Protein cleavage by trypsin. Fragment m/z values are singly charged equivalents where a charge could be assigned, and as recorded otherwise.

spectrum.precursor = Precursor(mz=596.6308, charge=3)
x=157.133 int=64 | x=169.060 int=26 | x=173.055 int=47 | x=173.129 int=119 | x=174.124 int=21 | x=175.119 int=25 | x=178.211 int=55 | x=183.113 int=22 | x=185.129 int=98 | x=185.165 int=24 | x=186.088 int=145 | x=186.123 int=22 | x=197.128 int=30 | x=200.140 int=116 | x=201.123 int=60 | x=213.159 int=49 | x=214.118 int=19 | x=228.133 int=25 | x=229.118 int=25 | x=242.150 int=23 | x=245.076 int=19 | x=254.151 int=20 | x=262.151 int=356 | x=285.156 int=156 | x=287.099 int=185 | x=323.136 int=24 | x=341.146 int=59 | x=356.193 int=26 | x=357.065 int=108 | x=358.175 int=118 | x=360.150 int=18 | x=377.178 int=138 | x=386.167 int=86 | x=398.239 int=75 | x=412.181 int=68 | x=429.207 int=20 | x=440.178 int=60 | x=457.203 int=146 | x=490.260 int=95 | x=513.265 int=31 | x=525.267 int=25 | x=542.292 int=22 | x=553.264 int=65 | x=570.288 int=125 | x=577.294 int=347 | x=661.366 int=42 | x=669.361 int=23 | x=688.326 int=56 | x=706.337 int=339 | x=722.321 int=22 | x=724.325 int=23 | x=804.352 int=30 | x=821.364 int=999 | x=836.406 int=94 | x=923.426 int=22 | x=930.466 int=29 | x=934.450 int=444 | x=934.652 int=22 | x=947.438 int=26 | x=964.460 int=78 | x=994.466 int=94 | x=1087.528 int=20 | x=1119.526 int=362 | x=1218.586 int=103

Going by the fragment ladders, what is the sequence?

The precursor sits at m/z 596.6308 with charge 3+, so the neutral mass is 1786.871 Da.

y series | from C-terminus | start H2O + H+ (19.018):
y1 175.119: +156.101 = R
y2 262.151: +87.032 = S
y3 377.178: +115.027 = D
y4 490.260: +113.082 = L/I
y5 577.294: +87.034 = S
y6 706.337: +129.043 = E
y7 821.364: +115.027 = D
y8 934.450: +113.086 = L/I
y10 1119.526: +185.076 = a gap that fits A + N, or G + Q (order open)
y11 1218.586: +99.060 = V
Taking the last y ion from MH+ leaves 569.29 = a stretch of undetermined residues

b ladder, starting at 1.007 for a proton, read from the N-terminus:
b2 173.055: +172.048 = a gap that fits D + G (order open)
b3 287.099: +114.044 = N
b4 386.167: +99.068 = V
b5 457.203: +71.036 = A
b6 570.288: +113.085 = L/I
b7 669.361: +99.073 = V

So far the sequence reads [172.048]NVALV[185.076]LDESLDSR, with masses in place of the unread parts. Any L could be I.

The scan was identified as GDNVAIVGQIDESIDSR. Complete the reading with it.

The gap of 172.048 is GD, calculated 172.048.
The gap of 185.076 is GQ, calculated 185.080.
The whole peptide comes to 1786.870 Da, against 1786.871 measured.

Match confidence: 99%
Identified fragments: 821.364 y7 | 934.450 y8 | 1119.526 y10 | 262.151 y2 | 577.294 y5 | 706.337 y6 | 287.099 b3 | 285.156 int. NVA | 457.203 b5 | 186.088 int. GQ | 377.178 y3 | 570.288 b6 | 173.129 int. SI-CO | 358.175 a4 | 1218.586 y11 | 185.129 int. AI | 490.260 y4 | 386.167 b4 | 398.239 int. NVAI | 553.264 b6-NH3 | 157.133 int. AI-CO | 201.123 int. SI | 440.178 b5-NH3 | 688.326 y6-H2O | 213.159 int. IV | 173.055 b2 | 229.118 int. ID | 175.119 y1 | 185.165 int. IV-CO | 242.150 int. QI | 669.361 b7 | 183.113 int. SI-H2O | 186.123 int. NV-CO | 542.292 a6 | 429.207 a5 | 245.076 int. DE | 214.118 int. NV | 360.150 y3-NH3